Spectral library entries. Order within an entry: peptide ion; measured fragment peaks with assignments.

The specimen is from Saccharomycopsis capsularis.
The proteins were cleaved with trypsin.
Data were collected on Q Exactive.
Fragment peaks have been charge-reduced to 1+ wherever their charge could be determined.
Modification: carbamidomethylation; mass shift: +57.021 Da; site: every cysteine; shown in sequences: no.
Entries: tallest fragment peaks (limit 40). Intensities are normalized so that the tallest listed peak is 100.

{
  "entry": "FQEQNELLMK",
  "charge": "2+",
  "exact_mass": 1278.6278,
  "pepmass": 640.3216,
  "mass": [110.072, 120.081, 129.102, 130.086, 147.112, 157.134, 165.102, 173.128, 175.118, 185.128, 185.165, 213.087, 213.159, 214.118, 240.096, 241.081, 242.081, 244.093, 259.107, 276.133, 278.152, 298.211, 314.131, 327.202, 355.128, 357.178, 391.235, 483.181, 504.320, 612.227, 747.401, 766.361, 767.365, 768.375, 880.450, 881.880, 980.523, 1004.510, 1005.499, 1114.553],
  "RelativeIntensity": [3, 100, 26, 8, 14, 7, 40, 4, 8, 13, 4, 5, 4, 13, 4, 4, 6, 6, 12, 16, 11, 16, 4, 6, 3, 5, 8, 4, 7, 4, 3, 3, 6, 8, 12, 5, 6, 10, 6, 8],
  "label": ["", "F immonium", "y1-H2O", "y1-NH3", "y1", "", "", "", "", "", "", "", "", "", "", "", "", "int NE", "b2-NH3", "b2", "y2", "", "", "", "", "int NEL", "y3", "", "y4", "", "y6", "", "", "", "", "", "", "y8", "", "y9-H2O"]
}
Estimated confidence: 0.99